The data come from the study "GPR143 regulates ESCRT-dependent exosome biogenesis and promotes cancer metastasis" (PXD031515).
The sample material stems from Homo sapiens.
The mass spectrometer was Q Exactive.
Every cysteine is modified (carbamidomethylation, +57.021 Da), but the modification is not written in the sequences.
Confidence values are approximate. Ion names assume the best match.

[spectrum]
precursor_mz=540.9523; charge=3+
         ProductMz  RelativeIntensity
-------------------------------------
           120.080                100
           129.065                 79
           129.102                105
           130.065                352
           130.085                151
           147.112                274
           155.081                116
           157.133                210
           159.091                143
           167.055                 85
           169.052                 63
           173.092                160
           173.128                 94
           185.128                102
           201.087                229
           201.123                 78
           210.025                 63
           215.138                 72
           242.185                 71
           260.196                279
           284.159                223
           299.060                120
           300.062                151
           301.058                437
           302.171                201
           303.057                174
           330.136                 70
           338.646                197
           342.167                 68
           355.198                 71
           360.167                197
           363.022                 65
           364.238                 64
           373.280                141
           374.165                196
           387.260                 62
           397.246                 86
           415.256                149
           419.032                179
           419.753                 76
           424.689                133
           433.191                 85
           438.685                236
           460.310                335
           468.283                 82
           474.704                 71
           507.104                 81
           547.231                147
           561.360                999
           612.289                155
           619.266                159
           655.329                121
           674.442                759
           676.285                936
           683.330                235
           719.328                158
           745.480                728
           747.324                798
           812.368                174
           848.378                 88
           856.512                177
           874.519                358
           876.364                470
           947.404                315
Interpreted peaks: 561.36 is y5, 676.29 is b5, 747.32 is b6, 674.44 is y6, 745.48 is y7, 876.36 is b7, 874.52 is y8, 460.31 is y4, 947.40 is b8, 260.20 is y2, 147.11 is y1, 438.69 is b7²⁺, 683.33 is b6-CH4SO, 201.09 is int(AE), 284.16 is int(LTS-H2O), 157.13 is int(AL-CO), 302.17 is int(LTS), 338.65 is b5²⁺, 374.17 is b6²⁺, 856.51 is y8-H2O, 812.37 is b7-CH4SO, 173.09 is int(AE-CO), 619.27 is b4, 719.33 is a6, 612.29 is b5-CH4SO, 130.09 is y1-NH3, 415.26 is int(LTSL), 159.09 is immonium W, 373.28 is y3, 129.10 is y1-H2O, 185.13 is int(AL), 173.13 is int(SL-CO), 848.38 is a7, 129.07 is int(GA), 201.12 is int(SL), 215.14 is int(LT), 242.19 is y2-H2O, 330.14 is b5-NH3²⁺, 364.24 is y7-H2O²⁺
Possible identities:
1) M[Oxidation]REWGAEALTSLIK, very strong
Modified residues: oxidation on M1
Monoisotopic mass: 1619.8341 Da
Mass error: +0.6 ppm
Explained intensity: 76%
Bonds covered: 10 of 13
Protein's organism: Homo sapiens
Order not fixed by the main ion series: M1-W4